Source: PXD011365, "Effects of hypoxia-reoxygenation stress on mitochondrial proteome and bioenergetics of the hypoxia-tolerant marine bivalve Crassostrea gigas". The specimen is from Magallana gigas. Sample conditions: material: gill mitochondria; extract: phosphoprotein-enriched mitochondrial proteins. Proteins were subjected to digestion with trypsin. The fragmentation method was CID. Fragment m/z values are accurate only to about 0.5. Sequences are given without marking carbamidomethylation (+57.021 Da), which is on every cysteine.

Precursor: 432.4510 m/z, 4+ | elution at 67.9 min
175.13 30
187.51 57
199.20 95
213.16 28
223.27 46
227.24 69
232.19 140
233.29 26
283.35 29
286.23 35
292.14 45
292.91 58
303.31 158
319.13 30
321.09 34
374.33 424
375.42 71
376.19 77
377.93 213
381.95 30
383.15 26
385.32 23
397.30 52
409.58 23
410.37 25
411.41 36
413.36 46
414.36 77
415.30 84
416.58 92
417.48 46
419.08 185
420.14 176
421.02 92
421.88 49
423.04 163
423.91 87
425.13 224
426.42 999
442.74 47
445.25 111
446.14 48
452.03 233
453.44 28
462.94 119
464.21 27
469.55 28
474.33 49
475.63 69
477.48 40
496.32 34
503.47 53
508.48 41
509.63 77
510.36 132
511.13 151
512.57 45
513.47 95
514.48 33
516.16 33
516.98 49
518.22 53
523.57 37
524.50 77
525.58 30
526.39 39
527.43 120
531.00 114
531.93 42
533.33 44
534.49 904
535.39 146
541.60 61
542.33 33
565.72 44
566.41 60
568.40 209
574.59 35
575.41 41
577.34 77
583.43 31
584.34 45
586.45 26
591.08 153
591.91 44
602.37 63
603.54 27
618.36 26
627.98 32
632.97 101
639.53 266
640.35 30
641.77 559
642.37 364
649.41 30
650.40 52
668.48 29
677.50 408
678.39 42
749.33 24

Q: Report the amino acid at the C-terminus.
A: It is arginine (R).

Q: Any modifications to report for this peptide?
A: No reportable modification.

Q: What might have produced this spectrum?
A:
- DYHADFKEEFAAQR | 99%

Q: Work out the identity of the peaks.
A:
175.13,y1
303.31,y2
374.33,y3
445.25,y4
602.37,b5
749.33,b6
568.40,b9++
641.77,b10++
677.50,b11++
632.97,b10-H2O++
375.42,y3 13C
603.54,b5 13C

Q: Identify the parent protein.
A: Small ribosomal subunit protein mS33 (A0A8W8M982), residues 70 to 83 (shared; other genes: 2).

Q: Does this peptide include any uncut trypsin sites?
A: The peptide has 1, after K7.